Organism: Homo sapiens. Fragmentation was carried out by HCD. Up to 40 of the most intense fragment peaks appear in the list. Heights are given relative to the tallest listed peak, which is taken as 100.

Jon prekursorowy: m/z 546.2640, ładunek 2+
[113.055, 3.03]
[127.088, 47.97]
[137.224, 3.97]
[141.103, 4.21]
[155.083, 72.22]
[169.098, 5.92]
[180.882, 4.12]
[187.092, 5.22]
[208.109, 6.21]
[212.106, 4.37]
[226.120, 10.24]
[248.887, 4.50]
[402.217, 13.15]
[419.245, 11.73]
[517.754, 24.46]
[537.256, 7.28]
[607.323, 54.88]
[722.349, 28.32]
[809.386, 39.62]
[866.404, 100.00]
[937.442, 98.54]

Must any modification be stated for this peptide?
No, there is none to report.

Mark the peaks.
a(2) 127.088 | internal PA-CO 141.103 | b(2) 155.083 | internal PA 169.098 | b(3)-H2O 208.109 | b(3) 226.120 | y(3)-NH3 402.217 | y(3) 419.245 | y(10)^2 517.754 | p-H2O^2 537.256 | y(5) 607.323 | y(6) 722.349 | y(7) 809.386 | y(8) 866.404 | y(9) 937.442

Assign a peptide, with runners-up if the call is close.
GPAGSDTSPFR (confidence 99%)

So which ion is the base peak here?
The peak at m/z 866.404 is y(8): the last 8 residues (GSDTSPFR), charge 1+.